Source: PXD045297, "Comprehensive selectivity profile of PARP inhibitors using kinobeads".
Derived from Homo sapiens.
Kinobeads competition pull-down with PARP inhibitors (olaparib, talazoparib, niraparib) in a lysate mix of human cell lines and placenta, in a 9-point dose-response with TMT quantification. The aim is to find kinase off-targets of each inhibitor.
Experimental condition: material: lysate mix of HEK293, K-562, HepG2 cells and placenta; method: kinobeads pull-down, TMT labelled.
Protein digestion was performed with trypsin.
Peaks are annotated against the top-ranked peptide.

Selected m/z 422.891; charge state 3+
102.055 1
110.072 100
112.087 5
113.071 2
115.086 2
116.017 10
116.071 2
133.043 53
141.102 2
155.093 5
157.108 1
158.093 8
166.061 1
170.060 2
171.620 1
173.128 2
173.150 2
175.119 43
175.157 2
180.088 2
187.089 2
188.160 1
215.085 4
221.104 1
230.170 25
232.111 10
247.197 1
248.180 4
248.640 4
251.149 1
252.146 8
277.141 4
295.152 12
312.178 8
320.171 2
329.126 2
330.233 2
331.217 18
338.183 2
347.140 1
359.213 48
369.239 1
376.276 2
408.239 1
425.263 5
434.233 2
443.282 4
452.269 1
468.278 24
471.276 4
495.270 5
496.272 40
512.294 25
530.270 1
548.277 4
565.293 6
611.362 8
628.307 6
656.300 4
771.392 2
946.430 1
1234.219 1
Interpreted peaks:
mz,ion
102.055,immonium E
110.072,immonium H
112.087,immonium R-17
133.043,immonium C(cam)
157.108,y(1)-18
158.093,y(1)-17
175.119,y(1)
230.170,cleaved tag
248.640,b(2)^2
251.149,internal-IH
295.152,y(2)-17
312.178,y(2)
320.171,internal-SIH-18
329.126,internal-C[+57.0215]VS-18
331.217,a(1)
338.183,internal-SIH
347.140,internal-C[+57.0215]VS
359.213,b(1)
408.239,y(3)-17
425.263,y(3)
468.278,a(2)
495.270,y(4)-17
496.272,b(2)
512.294,y(4)
611.362,y(5)
628.307,a(3)
656.300,b(3)
771.392,y(6)
Top hit: [+229.1629]-EHC[+57.0215]VSIHR
Estimated confidence: 99%
Lower-ranked matches: none
Chemical formula: C50[13C]4H88N17[15N]O15S | Monoisotopic mass: 1265.6502 Da | Cleavages seen: 7 of 7 | Protein match: Non-receptor tyrosine-protein kinase TYK2 (TYK2, P29597) | Location: 390-397